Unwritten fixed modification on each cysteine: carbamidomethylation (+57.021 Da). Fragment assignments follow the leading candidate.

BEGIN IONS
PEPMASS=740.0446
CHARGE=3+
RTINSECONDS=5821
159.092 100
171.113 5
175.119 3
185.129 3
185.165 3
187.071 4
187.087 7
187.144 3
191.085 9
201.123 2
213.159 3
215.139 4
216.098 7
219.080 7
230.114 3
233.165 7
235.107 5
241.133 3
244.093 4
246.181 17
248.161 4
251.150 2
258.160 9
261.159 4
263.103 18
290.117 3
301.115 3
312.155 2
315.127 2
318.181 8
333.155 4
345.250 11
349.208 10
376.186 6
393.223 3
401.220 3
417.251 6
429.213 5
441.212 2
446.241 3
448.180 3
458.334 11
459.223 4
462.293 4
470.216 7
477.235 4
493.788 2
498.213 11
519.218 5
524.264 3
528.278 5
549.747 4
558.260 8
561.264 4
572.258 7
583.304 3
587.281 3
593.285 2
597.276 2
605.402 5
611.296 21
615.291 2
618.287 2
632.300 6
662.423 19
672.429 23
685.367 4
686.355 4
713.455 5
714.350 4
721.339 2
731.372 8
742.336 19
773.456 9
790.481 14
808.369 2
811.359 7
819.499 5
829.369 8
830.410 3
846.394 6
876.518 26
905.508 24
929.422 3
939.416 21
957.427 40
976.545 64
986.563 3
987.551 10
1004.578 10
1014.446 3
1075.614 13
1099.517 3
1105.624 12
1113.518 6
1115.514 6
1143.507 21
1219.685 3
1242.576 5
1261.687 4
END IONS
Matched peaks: W immonium (159.09), y9 (976.55), b9 (957.43), y8 (905.51), b9-H2O (939.42), b6 (611.30), b10 (1143.51), b7 (742.34), y6 (662.42), y2 (246.18), y7 (790.48), y10 (1075.61), y3 (345.25), b5 (498.21), y4 (458.33), a2 (191.09), y7-NH3 (773.46), b8 (829.37), internal-GFL (318.18), b10^2 (572.26), b2 (219.08), b9-H2O^2 (470.22), internal-SQ (216.10), internal-FL-CO (233.17), b8-H2O (811.36), a10 (1115.51), internal-GFLV (417.25), internal-VA (171.11), y5 (605.40), b11 (1242.58), internal-FL (261.16), internal-QGF (333.16), internal-DQ (244.09), y11 (1261.69), internal-AD (187.07), internal-DQGF (448.18), internal-DQG (301.12), internal-LV (213.16), b3 (290.12), a6 (583.30), internal-AAHL (393.22), internal-QGFL (446.24), internal-LV-CO (185.17), internal-ADQ (315.13), b6-H2O (593.29), internal-HL (251.15)
Interpretation: SMAAHLMSQWVADQGFLVVK - secure, 99%
Molecular formula: C100H156N26O27S2 | Theoretical neutral mass: 2217.1075 Da | Error: +2.0 ppm | Cleavages seen: 16 of 19 | Source protein: Peptidase, S9B (Dipeptidyl peptidase IV) subfamily (MXAN_6038, Q1CZK0) | Organism: Myxococcus xanthus | Measured neutral mass: 2217.112 Da

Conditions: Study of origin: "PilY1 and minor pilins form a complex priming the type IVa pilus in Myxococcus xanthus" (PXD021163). The sample is from Myxococcus xanthus DK 1622. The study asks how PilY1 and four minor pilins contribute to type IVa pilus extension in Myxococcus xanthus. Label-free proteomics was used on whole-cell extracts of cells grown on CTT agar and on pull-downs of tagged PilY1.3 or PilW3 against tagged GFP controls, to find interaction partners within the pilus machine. Conditions of this sample: strain: DK1622 derivative. enzyme=trypsin. Data were collected on Q Exactive.